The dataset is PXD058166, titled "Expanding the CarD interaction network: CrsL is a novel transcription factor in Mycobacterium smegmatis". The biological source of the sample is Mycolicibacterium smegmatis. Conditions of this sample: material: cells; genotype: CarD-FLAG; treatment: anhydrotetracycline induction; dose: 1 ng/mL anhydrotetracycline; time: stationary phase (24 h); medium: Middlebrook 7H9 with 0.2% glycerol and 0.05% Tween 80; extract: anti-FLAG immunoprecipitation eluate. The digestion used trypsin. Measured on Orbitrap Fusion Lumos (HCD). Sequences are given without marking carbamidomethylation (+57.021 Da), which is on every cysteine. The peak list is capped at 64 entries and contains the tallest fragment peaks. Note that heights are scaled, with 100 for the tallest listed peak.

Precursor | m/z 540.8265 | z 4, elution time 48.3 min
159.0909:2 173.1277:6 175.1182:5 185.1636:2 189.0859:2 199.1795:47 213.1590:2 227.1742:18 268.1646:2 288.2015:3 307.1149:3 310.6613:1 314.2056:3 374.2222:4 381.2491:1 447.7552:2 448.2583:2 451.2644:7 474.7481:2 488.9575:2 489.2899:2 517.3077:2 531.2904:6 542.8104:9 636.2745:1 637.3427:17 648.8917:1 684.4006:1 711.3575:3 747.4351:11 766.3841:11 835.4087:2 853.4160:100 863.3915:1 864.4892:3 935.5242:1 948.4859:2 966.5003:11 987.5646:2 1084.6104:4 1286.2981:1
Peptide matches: {"VILLDAAPAVLPPMGEKLGKK": "90%"}
Modified residues: none | Formula: C100H174N24O26S | Mass error: +0.8 ppm | Matched intensity: 8% | Cleavages seen: 6 of 20
Peak labels: {"987.5646": "y9", "1084.6104": "y10", "542.8104": "y10 2+", "648.8917": "y12 2+", "684.4006": "y13 2+", "488.9575": "y14 3+", "213.1590": "b2", "185.1636": "a2", "489.2899": "y14 3+ M+1"}
Probable second peptide in the scan: LLSEWYLR [z=2] - y1 175.1182, b2 227.1742, y2 288.2015, b3 314.2056, y3 451.2644, y4 637.3427, y5 766.3841, y6 853.4160, y7 966.5003